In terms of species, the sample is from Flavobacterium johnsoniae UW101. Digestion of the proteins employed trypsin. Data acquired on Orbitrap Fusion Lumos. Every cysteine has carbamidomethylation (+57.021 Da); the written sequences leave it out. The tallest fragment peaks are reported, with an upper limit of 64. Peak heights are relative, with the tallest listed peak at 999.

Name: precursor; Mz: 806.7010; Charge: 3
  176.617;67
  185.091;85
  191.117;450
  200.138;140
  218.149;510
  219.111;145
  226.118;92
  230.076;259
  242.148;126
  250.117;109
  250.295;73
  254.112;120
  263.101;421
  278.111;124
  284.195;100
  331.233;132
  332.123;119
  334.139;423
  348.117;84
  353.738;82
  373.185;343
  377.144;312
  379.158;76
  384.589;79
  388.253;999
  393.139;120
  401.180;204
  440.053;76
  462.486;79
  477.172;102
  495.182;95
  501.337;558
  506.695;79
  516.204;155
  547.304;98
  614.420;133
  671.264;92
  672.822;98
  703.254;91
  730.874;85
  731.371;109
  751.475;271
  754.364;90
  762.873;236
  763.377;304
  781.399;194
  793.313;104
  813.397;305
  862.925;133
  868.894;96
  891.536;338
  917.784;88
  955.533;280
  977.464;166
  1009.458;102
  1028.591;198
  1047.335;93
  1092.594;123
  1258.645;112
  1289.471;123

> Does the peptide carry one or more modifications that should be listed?
Yes, specifically cyclisation to pyroglutamate on the N-terminus and oxidation on M15.

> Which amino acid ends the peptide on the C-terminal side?
Lysine (K).

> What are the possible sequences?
{"[Gln->pyro-Glu]-QAAFDNYTTTDDHGM[Oxidation]HIIGLAK": "secure"}

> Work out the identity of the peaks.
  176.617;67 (?)
  185.091;85 (?)
  191.117;450 (internal AF-CO)
  200.138;140 (y2-H2O)
  218.149;510 (y2)
  219.111;145 (internal AF)
  226.118;92 (a3)
  230.076;259 (internal DN)
  242.148;126 (internal GLA)
  250.117;109 (internal NY-CO)
  250.295;73 (?)
  254.112;120 (b3)
  263.101;421 (internal FD)
  278.111;124 (internal NY)
  284.195;100 (internal IIG)
  331.233;132 (y3)
  332.123;119 (?)
  334.139;423 (internal AFD)
  348.117;84 (?)
  353.738;82 (?)
  373.185;343 (a4)
  377.144;312 (internal FDN)
  379.158;76 (internal NYT)
  384.589;79 (?)
  388.253;999 (y4)
  393.139;120 (internal DNY)
  401.180;204 (b4)
  440.053;76 (?)
  462.486;79 (?)
  477.172;102 (?)
  495.182;95 (?)
  501.337;558 (y5)
  506.695;79 (?)
  516.204;155 (b5)
  547.304;98 (?)
  614.420;133 (y6)
  671.264;92 (?)
  672.822;98 (?)
  703.254;91 (?)
  730.874;85 (y14-CH4SO^2+)
  731.371;109 (y14-CH4SO^2+ M+1)
  751.475;271 (y7)
  754.364;90 (y14-NH3^2+)
  762.873;236 (y14^2+)
  763.377;304 (y14^2+ M+1)
  781.399;194 (y15-CH4SO^2+)
  793.313;104 (b7)
  813.397;305 (y15^2+)
  862.925;133 (?)
  868.894;96 (?)
  891.536;338 (y9-CH4SO)
  917.784;88 (?)
  955.533;280 (y9)
  977.464;166 (y18-CH4SO^2+)
  1009.458;102 (y18^2+)
  1028.591;198 (y10-CH4SO)
  1047.335;93 (?)
  1092.594;123 (y10)
  1258.645;112 (y12-CH4SO)
  1289.471;123 (?)